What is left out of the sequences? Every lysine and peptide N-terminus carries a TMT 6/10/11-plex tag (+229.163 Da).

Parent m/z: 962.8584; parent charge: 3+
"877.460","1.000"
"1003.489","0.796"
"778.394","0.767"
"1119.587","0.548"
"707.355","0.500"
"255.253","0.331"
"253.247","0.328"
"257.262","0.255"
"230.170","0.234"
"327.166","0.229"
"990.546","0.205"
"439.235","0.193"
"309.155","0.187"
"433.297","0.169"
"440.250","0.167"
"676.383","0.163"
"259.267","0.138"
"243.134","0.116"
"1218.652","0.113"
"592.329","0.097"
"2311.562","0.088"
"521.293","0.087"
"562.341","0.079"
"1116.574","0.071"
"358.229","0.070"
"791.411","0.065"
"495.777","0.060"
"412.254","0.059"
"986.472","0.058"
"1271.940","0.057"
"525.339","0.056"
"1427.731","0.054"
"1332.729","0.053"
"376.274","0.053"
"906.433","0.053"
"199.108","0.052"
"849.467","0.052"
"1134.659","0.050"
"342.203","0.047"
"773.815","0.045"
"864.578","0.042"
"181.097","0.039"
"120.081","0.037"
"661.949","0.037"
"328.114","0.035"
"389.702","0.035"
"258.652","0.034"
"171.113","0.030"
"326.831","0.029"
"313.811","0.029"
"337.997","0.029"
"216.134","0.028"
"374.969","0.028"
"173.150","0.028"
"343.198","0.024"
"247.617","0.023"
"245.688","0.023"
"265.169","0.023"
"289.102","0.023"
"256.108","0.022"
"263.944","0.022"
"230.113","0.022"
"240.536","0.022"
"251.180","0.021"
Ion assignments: 376.274 [y1]; 433.297 [y2]; 562.341 [y3]; 676.383 [y4]; 791.411 [y5]; 906.433 [y6]; 1003.489 [y7]; 1116.574 [y8]; 358.229 [b1]; 521.293 [b2]; 592.329 [b3]; 707.355 [b4]; 778.394 [b5]; 877.460 [b6]; 990.546 [b7]; 1119.587 [b8]; 1218.652 [b9]; 986.472 [y7-NH3]; 849.467 [a6]; 171.113 [internal AV]; 181.097 [internal PT-H2O]; 199.108 [internal PT]; 230.113 [internal TQ]; 243.134 [internal IE]; 309.155 [internal PTQ-H2O]; 327.166 [internal PTQ]; 328.114 [internal PDD]; 342.203 [internal VIE]; 343.198 [internal TQL]; 440.250 [internal LPTQ]; 230.170 [intact tag]
Putative IDs:
#1 QYADAVIEVLPTQLIPDDNEGK (prob. 99%)
Modified residues: only the fixed ones
Elemental formula: C123[13C]8H210N28[15N]2O42
Calculated mass: 2885.5428 Da
Precursor error: +3.7 ppm
Neutral mass: 2885.553 Da
Residues whose order the peaks leave open: L10-L14

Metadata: Taxon: Lathyrus oleraceus subsp. oleraceus. The digesting enzyme was trypsin. MS used: Q Exactive.